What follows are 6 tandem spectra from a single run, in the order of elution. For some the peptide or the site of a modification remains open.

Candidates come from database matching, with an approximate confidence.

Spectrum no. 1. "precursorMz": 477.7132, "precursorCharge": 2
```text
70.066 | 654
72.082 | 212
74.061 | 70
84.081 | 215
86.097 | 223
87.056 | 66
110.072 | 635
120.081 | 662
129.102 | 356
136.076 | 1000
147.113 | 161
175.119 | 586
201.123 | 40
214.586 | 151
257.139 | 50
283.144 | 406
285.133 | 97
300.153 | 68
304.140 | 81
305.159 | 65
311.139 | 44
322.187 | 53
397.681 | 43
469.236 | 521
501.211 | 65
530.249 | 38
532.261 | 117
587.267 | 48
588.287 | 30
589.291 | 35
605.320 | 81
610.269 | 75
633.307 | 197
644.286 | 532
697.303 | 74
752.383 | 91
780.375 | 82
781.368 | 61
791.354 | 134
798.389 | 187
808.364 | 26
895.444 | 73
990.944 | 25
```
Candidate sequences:
  YFGGTEDR[Label:13C(6)15N(4)], fairly confident, 85%
  something else, doubtful, 15%
Modifications: a heavy SILAC label on R8
Calculated mass: 953.4118 Da
Mass error: +0.0 ppm
Order not shown by the fragments: T5-E6, D7-R8
Labelled peaks:
* 300.153 = y2
* 530.249 = y4
* 587.267 = y5
* 644.286 = y6
* 791.354 = y7
* 311.139 = b2
* 285.133 = y5-H2O^2
* 283.144 = a2
* 74.061 = immonium T
* 120.081 = immonium F
* 136.076 = immonium Y

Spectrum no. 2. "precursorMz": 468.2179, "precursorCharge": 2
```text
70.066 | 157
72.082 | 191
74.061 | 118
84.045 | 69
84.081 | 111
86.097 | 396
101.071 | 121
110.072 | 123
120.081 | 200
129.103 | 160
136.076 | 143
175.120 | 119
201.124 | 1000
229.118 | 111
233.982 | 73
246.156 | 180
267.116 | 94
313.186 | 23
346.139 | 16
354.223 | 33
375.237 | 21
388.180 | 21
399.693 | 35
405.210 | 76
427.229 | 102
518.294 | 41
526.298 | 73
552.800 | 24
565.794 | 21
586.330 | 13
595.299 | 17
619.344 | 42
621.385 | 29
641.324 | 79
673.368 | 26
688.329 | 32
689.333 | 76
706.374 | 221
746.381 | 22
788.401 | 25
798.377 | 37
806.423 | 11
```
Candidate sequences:
  M[Oxidation]FDVGGQR[Label:13C(6)15N(4)], fairly confident, 85%
  something else, doubtful, 15%
Modifications: oxidation on M1 and a heavy SILAC label on R8
Calculated mass: 934.4206 Da
Mass error: +0.7 ppm
Order not shown by the fragments: Q7-R8
Labelled peaks:
* 313.186 = y2
* 427.229 = y4
* 526.298 = y5
* 641.324 = y6
* 788.401 = y7
* 346.139 = b3-CH4SO
* 267.116 = a2
* 72.082 = immonium V
* 84.045 = immonium Q-NH3
* 101.071 = immonium Q
* 120.081 = immonium F

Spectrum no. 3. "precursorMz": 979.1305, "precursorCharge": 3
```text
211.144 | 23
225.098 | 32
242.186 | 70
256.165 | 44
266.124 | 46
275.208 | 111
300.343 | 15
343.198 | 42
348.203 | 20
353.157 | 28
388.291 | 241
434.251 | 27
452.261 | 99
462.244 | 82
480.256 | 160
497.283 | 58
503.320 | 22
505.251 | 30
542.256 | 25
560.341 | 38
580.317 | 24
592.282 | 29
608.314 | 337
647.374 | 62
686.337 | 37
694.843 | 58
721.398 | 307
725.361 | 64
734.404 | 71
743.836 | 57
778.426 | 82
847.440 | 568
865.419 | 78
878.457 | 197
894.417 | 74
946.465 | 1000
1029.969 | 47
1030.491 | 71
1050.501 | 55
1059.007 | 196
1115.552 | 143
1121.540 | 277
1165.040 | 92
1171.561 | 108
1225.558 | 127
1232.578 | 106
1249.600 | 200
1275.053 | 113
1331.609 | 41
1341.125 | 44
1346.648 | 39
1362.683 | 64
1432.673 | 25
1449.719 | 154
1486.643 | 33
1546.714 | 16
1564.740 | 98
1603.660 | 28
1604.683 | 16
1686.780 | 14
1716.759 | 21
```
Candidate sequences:
  AALSHQLGS[Phospho]PSNKDSLQENGSSSGDLKK, fairly confident, 95%
Modifications: phosphorylation on S9
Calculated mass: 2934.3720 Da
Mass error: -0.8 ppm
Order not shown by the fragments: A2-L3, S9-K13, E18-N19, G20-S21
Labelled peaks:
* 275.208 = y2
* 388.291 = y3
* 503.320 = y4
* 560.341 = y5
* 647.374 = y6
* 734.404 = y7
* 878.457 = y9
* 1121.540 = y11
* 1249.600 = y12
* 1362.683 = y13
* 1449.719 = y14
* 725.361 = y14^2
* 1564.740 = y15
* 1432.673 = y27^2
* 256.165 = b3
* 343.198 = b4
* 480.256 = b5
* 608.314 = b6
* 721.398 = b7
* 778.426 = b8
* 743.836 = b14^2
* 1686.780 = b16
* 1232.578 = y12-NH3
* 1030.491 = y20-H3PO4^2
* 1059.007 = y21-H3PO4^2
* 1115.552 = y22-H3PO4^2
* 1331.609 = y25-H2O^2
* 462.244 = b5-H2O
* 847.440 = b9-H3PO4
* 694.843 = b14-H3PO4^2
* 452.261 = a5
* 580.317 = a6
* 946.465 = p-H3PO4^3
* 225.098 = int SH
* 242.186 = int LK
* 266.124 = int HQ
* 353.157 = int SHQ
* 542.256 = int PSNKD

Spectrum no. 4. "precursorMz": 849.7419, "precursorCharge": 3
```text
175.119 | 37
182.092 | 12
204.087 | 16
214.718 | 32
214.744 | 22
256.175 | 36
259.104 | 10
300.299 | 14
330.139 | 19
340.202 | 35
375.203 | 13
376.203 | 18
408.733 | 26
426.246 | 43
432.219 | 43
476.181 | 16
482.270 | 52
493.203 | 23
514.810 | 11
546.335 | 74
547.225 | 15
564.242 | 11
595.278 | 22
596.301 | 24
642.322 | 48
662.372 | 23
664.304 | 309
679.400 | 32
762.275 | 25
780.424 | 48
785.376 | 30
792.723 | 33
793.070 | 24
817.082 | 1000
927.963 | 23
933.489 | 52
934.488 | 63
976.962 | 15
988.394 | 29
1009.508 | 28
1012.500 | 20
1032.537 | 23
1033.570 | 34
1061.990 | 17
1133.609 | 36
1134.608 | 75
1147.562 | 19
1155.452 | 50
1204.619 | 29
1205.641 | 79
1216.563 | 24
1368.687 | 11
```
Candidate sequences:
  TSSRYS[Phospho]PESQSQTVLHPRPGPR, fairly confident, 90%
Modifications: phosphorylation on S6
Calculated mass: 2546.2027 Da
Mass error: +0.5 ppm
Order not shown by the fragments: T1-R4, P7-E8, S9-T13, V14-L15, P17-R18, P19-P21
Labelled peaks:
* 175.119 = y1
* 426.246 = y4
* 679.400 = y6
* 340.202 = y6^2
* 408.733 = y7^2
* 514.810 = y9^2
* 780.424 = y14^2
* 976.962 = y17^2
* 432.219 = b4
* 595.278 = b5
* 762.275 = b6
* 662.372 = y6-NH3
* 1009.508 = y18-H3PO4^2
* 664.304 = b6-H3PO4
* 1012.500 = b18-H3PO4^2
* 817.082 = p-H3PO4^3

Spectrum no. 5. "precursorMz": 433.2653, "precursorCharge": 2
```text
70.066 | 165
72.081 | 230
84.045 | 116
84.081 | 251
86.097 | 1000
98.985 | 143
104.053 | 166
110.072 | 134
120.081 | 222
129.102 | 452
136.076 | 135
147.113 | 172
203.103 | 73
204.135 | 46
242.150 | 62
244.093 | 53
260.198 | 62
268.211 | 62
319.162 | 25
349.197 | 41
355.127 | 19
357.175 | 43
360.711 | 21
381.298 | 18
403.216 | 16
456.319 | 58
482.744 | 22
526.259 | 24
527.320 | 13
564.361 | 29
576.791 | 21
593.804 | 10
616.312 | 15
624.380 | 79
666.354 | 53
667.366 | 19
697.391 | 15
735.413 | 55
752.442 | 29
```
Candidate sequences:
  LQNIHLK, tentative, 50%
  LQNEILK[Label:13C(6)15N(2)], doubtful, 15%
  something else, doubtful, 35%
Labelled peaks (best match):
* 147.113 = y1
* 260.198 = y2
* 624.380 = y5
* 752.442 = y6
* 242.150 = b2
* 129.102 = y1-H2O
* 735.413 = y6-NH3
* 84.045 = immonium Q-NH3
* 84.081 = immonium K-NH3
* 86.097 = immonium L/I
* 110.072 = immonium H

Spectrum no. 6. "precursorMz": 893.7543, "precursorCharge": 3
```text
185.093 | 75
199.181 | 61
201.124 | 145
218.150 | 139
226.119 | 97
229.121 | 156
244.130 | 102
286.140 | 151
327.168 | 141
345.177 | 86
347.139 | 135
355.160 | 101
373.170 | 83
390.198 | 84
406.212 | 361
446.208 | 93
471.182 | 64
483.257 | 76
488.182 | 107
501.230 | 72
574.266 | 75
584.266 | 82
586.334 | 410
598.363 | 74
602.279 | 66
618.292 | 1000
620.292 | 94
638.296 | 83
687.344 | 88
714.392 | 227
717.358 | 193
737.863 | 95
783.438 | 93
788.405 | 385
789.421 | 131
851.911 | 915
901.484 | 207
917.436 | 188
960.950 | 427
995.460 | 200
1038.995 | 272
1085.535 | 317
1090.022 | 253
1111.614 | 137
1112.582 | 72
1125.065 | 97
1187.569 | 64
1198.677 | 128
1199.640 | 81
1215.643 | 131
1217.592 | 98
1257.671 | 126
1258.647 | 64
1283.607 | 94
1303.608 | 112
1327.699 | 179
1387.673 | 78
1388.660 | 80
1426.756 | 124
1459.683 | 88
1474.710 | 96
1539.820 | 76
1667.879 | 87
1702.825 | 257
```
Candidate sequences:
  LDGSQTGVSMPMSGN[Deamidated]GEKLAVPDGMAK via the M+1 peak, fairly confident, 90%
Modifications: deamidation on N15
Calculated mass: 2677.2397 Da
Order not shown by the fragments: L1-D2, G7-V8, P11-M12, G14-N15, G16-K18, P22-D23, G24-M25, A26-K27
Labelled peaks:
* 218.150 = y2
* 406.212 = y4
* 618.292 = y6
* 717.358 = y7
* 788.405 = y8
* 901.484 = y9
* 1215.643 = y12
* 1387.673 = y14
* 1474.710 = y15
* 737.863 = y15^2
* 1702.825 = y17
* 851.911 = y17^2
* 917.436 = y18^2
* 960.950 = y19^2
* 1038.995 = y21^2
* 229.121 = b2
* 286.140 = b3
* 373.170 = b4
* 501.230 = b5
* 602.279 = b6
* 355.160 = b4-H2O
* 584.266 = b6-H2O
* 201.124 = a2
* 345.177 = a4
* 226.119 = int GVS-H2O
* 244.130 = int GVS
* 488.182 = int PMSGN[Deamidated]

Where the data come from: The sample comes from Mus musculus. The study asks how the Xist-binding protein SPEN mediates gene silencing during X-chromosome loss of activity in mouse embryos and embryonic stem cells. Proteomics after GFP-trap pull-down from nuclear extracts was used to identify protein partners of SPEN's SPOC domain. Sample details: material: nuclear extract; extract: GFP-trap immunoprecipitate. Proteolysis: trypsin. Note that the data were acquired on Q Exactive HF-X with HCD fragmentation.